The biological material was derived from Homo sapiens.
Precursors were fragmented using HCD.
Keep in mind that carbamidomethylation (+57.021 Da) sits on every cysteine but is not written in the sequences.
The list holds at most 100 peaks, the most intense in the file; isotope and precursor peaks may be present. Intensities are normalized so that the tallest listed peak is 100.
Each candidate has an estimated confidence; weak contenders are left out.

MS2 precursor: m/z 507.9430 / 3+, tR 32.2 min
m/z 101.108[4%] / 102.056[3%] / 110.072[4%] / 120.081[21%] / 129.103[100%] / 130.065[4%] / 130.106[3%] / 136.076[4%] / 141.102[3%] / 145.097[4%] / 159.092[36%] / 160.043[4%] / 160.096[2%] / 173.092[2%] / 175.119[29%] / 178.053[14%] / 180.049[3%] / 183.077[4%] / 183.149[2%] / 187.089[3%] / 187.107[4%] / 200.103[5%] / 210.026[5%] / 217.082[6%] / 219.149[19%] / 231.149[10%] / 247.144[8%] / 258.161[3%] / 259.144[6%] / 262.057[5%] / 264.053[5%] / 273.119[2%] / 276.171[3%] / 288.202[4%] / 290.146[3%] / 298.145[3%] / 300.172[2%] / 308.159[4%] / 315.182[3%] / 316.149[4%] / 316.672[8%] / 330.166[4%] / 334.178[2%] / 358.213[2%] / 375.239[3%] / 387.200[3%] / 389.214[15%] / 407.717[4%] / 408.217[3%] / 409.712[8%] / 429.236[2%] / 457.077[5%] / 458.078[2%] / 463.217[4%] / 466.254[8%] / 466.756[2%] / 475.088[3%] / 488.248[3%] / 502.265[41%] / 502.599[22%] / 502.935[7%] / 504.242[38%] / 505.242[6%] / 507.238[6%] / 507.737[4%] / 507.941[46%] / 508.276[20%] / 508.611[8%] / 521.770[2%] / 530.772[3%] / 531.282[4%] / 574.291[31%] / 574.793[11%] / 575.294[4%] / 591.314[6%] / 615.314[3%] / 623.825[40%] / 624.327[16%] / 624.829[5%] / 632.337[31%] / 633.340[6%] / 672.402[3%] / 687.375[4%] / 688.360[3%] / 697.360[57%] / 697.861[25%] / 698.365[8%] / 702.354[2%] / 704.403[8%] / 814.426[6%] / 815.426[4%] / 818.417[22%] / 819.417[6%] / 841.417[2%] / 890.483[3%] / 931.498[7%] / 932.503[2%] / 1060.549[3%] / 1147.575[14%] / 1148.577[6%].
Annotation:
175.12  y1+ +R
290.15  y2+ +D
389.21  y3+ +V
504.24  y4+ +D
632.34  y5+ +K
316.67  y5++
818.42  y6+ +W
409.71  y6++
931.50  y7+ +L
466.25  y7++
1060.55  y8+ +E
530.77  y8++
1147.58  y9+ +S
574.29  y9++
623.83  y10++ +V
697.36  y11++ +F
276.17  b2+ +KF
375.24  b3+ +V
591.31  b5+ +SE
704.40  b6+ +L
890.48  b7+ +W
273.12  y2-NH3+
615.31  y5-NH3+
308.16  y5-NH3++
521.77  y8-H2O++
688.36  y11-H2O++
258.16  b2-H2O+
259.14  b2-NH3+
358.21  b3-NH3+
687.38  b6-NH3+
101.11  a1+
502.27  parent-NH3+++
507.94  parent+++
187.11  internal VS
217.08  internal SE
219.15  internal FV-CO
247.14  internal FV
300.17  internal LW
315.18  internal WK
316.15  internal VSE
330.17  internal SEL
334.18  internal FVS
429.24  internal VSEL
463.22  internal FVSE
102.06  imm E
120.08  imm F
159.09  imm W
160.10  imm W M+1
466.76  y7++ M+1
502.60  parent-NH3+++ M+1
502.94  parent-NH3+++ M+2
505.24  y4+ M+1
508.28  parent+++ M+1
508.61  parent+++ M+2
574.79  y9++ M+1
575.29  y9++ M+2
624.33  y10++ M+1
624.83  y10++ M+2
633.34  y5+ M+1
697.86  y11++ M+1
698.37  y11++ M+2
819.42  y6+ M+1
932.50  y7+ M+1
1148.58  y9+ M+1
Sequence: KFVSELWKDVDR
Assignment confidence: 99%
Modified residues: none; Elemental formula: C70H108N18O20; Monoisotopic mass: 1520.7987 Da; Mass error: +5.5 ppm; Bonds covered: 11 of 11; Organism: Homo sapiens; Observed mass: 1520.807 Da; Order not shown by the fragments: none